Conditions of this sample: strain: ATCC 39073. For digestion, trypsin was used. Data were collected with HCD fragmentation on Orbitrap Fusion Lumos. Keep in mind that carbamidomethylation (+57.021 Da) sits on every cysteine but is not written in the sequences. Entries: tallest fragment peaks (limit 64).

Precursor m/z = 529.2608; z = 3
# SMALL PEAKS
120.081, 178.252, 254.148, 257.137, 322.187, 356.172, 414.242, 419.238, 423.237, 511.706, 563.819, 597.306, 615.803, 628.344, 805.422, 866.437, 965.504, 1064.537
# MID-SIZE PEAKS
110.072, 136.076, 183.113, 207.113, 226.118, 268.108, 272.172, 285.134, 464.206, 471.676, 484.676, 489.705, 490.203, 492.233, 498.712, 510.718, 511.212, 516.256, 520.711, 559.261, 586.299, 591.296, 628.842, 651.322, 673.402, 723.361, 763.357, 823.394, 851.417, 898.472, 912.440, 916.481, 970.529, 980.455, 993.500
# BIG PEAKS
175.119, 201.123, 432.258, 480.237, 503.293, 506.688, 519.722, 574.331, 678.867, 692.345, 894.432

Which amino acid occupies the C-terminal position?
Arginine, symbol R.

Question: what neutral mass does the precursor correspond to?
Computed: 1584.761 Da. Method: (m/z − 1.00728) × 3.

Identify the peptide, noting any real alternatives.
1. FHALHEQHYTFR (very strong, 99%)

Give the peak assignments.
y11(3+)	480.237
y1	175.119
y10(2+)	651.322
b2	285.134
imm. H	110.072
y8(2+)	559.261
y4	586.299
y7	980.455
y5	723.361
imm. Y	136.076
y6	851.417
b8-NH3(2+)	492.233
y9(2+)	615.803
a2	257.137
y3	423.237
imm. F	120.081
y2	322.187
b3	356.172
Another precursor seems to contribute: EVTERPEAVAAGTVR, 3+, precursor 528.95. Ions: y4 432.258, y5 503.293, y6 574.331, y7 673.402, b8 912.440, y10 970.529